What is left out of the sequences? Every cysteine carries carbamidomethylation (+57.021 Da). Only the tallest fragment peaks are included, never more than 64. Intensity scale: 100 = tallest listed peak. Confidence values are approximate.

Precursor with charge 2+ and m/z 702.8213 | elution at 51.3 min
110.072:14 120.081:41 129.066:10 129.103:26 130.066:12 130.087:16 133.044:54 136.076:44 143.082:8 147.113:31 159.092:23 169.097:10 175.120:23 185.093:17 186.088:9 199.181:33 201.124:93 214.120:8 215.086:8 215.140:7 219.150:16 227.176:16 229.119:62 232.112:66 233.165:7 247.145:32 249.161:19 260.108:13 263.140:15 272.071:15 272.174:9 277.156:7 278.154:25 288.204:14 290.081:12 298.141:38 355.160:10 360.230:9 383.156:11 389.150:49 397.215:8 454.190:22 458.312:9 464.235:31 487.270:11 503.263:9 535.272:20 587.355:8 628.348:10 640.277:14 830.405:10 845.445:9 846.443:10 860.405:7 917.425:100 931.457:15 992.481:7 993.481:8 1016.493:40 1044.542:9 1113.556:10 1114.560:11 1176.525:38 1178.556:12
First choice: VECVGD[-18.0106]DIAWMK (confidence 0.45) or VECVGDD[-18.0106]IAWMK (confidence 0.45)
Positional isomers that this scan does not fully resolve.
Taxon: Homo sapiens
Marked peaks, taking the likeliest candidate:
m/z 917.425: y8
m/z 201.124: a2
m/z 229.119: b2
m/z 133.044: C(cam) immonium
m/z 389.150: b3
m/z 1016.493: y9
m/z 1176.525: y10
m/z 464.235: y3
m/z 147.113: y1
m/z 129.103: y1-H2O
m/z 278.154: y2
m/z 159.092: W immonium
m/z 535.272: y4
m/z 130.087: y1-NH3
m/z 383.156: int GD[-18.0106]DI
m/z 860.405: y7

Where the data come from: Derived from Homo sapiens. Proteins were subjected to digestion with trypsin. Fragment spectra were generated by HCD and measured on Q Exactive.